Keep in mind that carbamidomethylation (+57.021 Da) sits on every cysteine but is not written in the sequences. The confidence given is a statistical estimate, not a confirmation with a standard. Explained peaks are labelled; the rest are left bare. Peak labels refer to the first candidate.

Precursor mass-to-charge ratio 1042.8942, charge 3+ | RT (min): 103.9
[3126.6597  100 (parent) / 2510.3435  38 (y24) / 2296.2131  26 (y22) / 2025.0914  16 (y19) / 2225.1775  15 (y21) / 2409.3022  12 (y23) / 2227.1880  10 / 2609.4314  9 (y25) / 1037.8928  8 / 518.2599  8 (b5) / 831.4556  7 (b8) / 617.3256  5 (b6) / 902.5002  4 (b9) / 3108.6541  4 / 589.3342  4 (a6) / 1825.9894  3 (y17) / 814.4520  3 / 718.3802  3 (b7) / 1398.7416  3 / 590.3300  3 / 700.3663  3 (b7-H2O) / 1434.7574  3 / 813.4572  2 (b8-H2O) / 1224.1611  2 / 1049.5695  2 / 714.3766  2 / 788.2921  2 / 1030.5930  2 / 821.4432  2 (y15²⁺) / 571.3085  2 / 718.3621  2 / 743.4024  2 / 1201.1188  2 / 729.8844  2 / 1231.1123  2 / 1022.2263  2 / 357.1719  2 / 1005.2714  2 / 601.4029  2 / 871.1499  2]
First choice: FLAGEVTIAEAAQALLASVHM(ox)VTADLEVIK
Confidence: very likely, 90%
Calculated monoisotopic mass: 3125.6682 Da; Precursor error: -2.4 ppm; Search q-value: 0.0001; Observed mass: 3125.661 Da; Residues whose order the peaks leave open: F1-E5, E10-A11, A12-Q13, A14-L15, L16-K30

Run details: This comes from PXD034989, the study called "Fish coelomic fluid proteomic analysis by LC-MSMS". The study characterises the proteome of rainbow trout coelomic fluid and looks for proteins that explain why salmonid eggs stay viable after ovulation. Coelomic fluid from three salmonid species was compared with ovarian fluid from non-salmonid fishes. Rainbow trout coelomic fluid was also fractionated by gel filtration and anion exchange, and the fractions that preserved egg viability were analysed. Digested with trypsin. The experiment used timsTOF Pro as its mass spectrometer.